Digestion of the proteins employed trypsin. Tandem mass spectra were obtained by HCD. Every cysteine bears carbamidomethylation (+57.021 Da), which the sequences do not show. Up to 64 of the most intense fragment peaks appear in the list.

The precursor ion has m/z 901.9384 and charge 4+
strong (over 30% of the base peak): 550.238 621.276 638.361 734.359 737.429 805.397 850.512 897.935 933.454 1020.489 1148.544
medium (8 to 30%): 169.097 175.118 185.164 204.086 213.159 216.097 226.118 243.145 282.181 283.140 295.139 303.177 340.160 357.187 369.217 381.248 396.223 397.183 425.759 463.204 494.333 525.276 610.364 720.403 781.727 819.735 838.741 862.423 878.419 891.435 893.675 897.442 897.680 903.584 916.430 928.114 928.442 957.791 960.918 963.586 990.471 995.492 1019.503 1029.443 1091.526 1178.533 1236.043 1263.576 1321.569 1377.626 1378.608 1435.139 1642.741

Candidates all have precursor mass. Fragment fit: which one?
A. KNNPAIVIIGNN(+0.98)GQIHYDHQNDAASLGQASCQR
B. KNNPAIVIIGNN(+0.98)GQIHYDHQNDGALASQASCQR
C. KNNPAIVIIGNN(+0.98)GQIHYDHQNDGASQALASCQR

Answer: C
Totals of matched b and y ions: 25 for A, 29 for B and 34 for C.

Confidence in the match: probable
Ion assignments: 621.276: y(5)+, 734.359: y(6)+, 805.397: y(7)+, 550.238: y(4)+, 737.429: b(7)+, 1020.489: y(9)+, 638.361: b(6)+, 1148.544: y(11)+, 850.512: b(8)+, 897.935: parent-NH3++++ isotope, 933.454: y(8)+, 1321.569: y(24)++, 957.791: b(27)+++, 897.680: parent-NH3++++, 282.181: PAI internal, 175.118: y(1)+, 169.097: PA internal, 357.187: b(3)+, 340.160: b(3)-NH3+, 381.248: PAIV internal, 897.442: parent-H2O++++, 862.423: b(24)+++, 525.276: b(5)+, 1236.043: y(22)++, 463.204: y(3)+, 995.492: b(28)+++, 963.586: b(9)+, 1377.626: y(13)+, 216.097: SQ internal, 1029.443: y(18)++, 1178.533: y(21)++, 891.435: b(25)+++, 916.430: y(8)-NH3+, 1263.576: y(12)+, 185.164: IV-CO internal, 1642.741: y(15)+, 425.759: b(8)++, 243.145: b(2)+, 369.217: b(7)++, 1091.526: y(10)+, 397.183: NNPA internal, 494.333: PAIVI internal, 838.741: b(23)+++, 303.177: y(2)+, 720.403: b(7)-NH3+, 283.140: NPA internal, 819.735: b(22)+++, 960.918: y(17)++, 396.223: NPAI internal, 226.118: b(2)-NH3+, 610.364: a(6)+, 213.159: IV internal